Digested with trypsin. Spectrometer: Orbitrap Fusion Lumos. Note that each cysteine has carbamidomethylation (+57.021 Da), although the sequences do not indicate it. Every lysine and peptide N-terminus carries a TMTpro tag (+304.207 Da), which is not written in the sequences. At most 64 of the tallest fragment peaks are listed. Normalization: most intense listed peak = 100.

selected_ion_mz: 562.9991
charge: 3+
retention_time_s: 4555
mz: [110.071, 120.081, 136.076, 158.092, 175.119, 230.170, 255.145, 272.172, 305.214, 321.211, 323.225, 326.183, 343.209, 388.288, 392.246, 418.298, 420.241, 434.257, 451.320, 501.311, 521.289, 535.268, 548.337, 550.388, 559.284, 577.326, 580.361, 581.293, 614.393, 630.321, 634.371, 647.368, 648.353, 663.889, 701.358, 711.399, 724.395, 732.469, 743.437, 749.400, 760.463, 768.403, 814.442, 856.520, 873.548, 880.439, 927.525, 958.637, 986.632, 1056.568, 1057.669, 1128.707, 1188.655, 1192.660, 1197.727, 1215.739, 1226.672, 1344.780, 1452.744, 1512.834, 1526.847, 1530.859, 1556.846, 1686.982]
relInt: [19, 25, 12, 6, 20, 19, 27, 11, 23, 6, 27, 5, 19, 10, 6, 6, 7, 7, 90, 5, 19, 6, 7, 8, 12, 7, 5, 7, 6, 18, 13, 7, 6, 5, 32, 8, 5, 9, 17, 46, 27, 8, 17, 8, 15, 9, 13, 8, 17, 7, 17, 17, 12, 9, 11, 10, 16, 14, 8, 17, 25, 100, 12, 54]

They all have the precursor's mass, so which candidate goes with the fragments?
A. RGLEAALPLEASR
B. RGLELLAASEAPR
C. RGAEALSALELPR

B, which is RGLELLAASEAPR. Looking at matched b and y ions, we get 5 for A, 17 for B and 3 for C.

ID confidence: 0.99
Peaks accounted for:
158.092 → y(1)-NH3
175.119 → y(1)
255.145 → y(2)-NH3
272.172 → y(2)
305.214 → whole tag
326.183 → y(3)-NH3
343.209 → y(3)
501.311 → b(2)-NH3
559.284 → y(5)
614.393 → b(3)-NH3
630.321 → y(6)
663.889 → b(10)-H2O++
701.358 → y(7)
732.469 → a(4)
743.437 → b(4)-NH3
760.463 → b(4)
814.442 → y(8)
856.520 → b(5)-NH3
873.548 → b(5)
927.525 → y(9)
958.637 → a(6)
986.632 → b(6)
1056.568 → y(10)
1057.669 → b(7)
1128.707 → b(8)
1197.727 → b(9)-H2O
1215.739 → b(9)
1226.672 → y(12)
1344.780 → b(10)
1686.982 → parent